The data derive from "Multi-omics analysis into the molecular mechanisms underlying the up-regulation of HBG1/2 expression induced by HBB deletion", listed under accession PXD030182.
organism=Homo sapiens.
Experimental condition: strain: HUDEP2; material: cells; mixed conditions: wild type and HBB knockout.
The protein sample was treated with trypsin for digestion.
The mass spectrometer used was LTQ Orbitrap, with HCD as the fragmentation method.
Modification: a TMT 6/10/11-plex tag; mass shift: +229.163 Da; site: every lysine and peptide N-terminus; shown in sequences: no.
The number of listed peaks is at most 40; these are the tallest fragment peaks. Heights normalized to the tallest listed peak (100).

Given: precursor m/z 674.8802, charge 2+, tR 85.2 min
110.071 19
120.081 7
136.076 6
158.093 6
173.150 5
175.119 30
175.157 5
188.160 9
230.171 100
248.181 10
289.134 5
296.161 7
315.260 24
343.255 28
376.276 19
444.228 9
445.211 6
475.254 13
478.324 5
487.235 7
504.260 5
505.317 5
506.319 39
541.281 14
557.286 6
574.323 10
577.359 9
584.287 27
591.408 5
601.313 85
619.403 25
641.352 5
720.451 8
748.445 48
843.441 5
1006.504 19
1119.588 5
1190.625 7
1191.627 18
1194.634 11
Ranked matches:
1. IYLEPPTMR, probability 99%
Modified residues: only the fixed ones | Chemical formula: C59[13C]4H102N13[15N]O16S | Calculated mass: 1347.7423 Da | Precursor mass error: +2.6 ppm | Intensity explained: 71% | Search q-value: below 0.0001 | Species: Homo sapiens | Stretches of unproven order: P6-M8
Ion assignments: 175.119 (y1), 504.260 (y4), 601.313 (y5), 843.441 (y7), 1006.504 (y8), 343.255 (b1), 506.319 (b2), 619.403 (b3), 748.445 (b4), 158.093 (y1-NH3), 289.134 (y2-NH3), 487.235 (y4-NH3), 584.287 (y5-NH3), 315.260 (a1), 478.324 (a2), 591.408 (a3), 720.451 (a4), 296.161 (internal PPT), 136.076 (imm. Y), 230.171 (whole tag)